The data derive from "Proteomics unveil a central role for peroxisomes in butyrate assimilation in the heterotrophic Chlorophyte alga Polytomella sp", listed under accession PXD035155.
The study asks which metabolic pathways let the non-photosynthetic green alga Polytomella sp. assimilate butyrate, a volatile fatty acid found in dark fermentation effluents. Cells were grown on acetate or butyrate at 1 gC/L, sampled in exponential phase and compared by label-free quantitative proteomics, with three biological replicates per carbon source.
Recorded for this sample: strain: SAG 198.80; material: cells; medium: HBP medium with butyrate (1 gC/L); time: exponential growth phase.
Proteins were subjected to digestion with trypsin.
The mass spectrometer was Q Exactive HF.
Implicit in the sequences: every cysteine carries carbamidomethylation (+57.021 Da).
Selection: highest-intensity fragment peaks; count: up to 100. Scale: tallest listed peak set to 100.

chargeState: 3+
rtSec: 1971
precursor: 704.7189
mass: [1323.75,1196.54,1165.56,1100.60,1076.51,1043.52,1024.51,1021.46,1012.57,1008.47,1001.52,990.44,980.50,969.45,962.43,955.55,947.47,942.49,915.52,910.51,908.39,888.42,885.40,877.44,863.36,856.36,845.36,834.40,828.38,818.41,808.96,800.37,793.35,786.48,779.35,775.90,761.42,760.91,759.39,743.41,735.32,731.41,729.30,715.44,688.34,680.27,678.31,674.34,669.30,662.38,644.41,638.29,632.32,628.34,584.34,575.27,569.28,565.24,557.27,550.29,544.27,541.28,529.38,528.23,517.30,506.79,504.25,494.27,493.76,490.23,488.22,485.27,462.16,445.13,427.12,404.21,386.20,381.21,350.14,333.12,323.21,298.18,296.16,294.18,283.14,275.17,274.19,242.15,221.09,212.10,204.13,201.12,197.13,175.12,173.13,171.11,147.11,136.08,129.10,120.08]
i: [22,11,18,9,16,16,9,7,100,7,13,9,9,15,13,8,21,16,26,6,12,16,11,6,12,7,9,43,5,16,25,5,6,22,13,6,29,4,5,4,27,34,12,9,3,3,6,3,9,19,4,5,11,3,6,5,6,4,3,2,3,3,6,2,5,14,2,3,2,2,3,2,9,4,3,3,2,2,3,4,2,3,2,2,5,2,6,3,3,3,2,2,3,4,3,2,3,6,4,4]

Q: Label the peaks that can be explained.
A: 1012.57 is y9; 731.41 is b6; 915.52 is y8; 786.48 is y7; 942.49 is b8; 506.79 is y9^2; 715.44 is y6; 584.34 is b5; 529.38 is y4; 283.14 is internal PNA; 644.41 is y5; 120.08 is imm F; 175.12 is y1; 485.27 is b4; 490.23 is internal QDVF

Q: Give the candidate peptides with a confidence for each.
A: {"KLQDVFPNASPEAADLLKR": "99%"}

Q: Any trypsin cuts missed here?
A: Uncut after K1 and K18; total 2.